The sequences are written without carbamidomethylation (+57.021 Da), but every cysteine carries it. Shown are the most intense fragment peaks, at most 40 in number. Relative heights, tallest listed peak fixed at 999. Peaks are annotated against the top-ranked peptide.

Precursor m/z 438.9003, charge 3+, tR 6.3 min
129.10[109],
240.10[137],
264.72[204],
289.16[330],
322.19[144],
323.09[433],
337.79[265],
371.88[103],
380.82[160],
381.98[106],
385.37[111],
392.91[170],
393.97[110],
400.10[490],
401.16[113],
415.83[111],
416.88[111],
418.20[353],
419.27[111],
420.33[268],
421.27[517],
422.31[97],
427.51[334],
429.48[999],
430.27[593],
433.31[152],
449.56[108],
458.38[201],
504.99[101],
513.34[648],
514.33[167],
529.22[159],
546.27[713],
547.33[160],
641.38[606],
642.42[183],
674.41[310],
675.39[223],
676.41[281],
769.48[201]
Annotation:
| m/z | ion |
|---|---|
| 289.16 | y2 |
| 418.20 | y3 |
| 546.27 | y4 |
| 674.41 | y5 |
| 337.79 | y5++ |
| 458.38 | y7++ |
| 400.10 | b3 |
| 513.34 | b4 |
| 641.38 | b5 |
| 769.48 | b6 |
| 385.37 | b6++ |
| 529.22 | y4-NH3 |
| 392.91 | y6-H2O++ |
| 504.99 | b8-H2O++ |
| 129.10 | a1 |
| 449.56 | b7++ or y7-H2O++ |
| 419.27 | y3 isotope |
| 514.33 | b4 isotope |
| 547.33 | y4 isotope |
| 642.42 | b5 isotope |
Rank 1: RNELQKQENR, probability 0.99
Modifications: none
Chemical formula: C52H91N21O19
Precursor error: -0.7 ppm
Intensity explained: 51%
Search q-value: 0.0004
Source protein: Ribonuclease Y (rny, O31774)
Position in protein: 81-90
Precursor neutral mass: 1313.679 Da
Residues whose order the peaks leave open: R1-E3, N9-R10

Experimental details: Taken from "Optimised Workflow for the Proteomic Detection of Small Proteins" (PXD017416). Biological source: Bacillus subtilis subsp. subtilis str. 168. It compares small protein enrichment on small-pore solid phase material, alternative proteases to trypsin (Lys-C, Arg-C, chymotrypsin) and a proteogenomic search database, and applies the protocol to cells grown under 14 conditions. The digestion used trypsin. Precursor fragmentation: CID. MS2 resolution: low (0.5 m/z tolerance).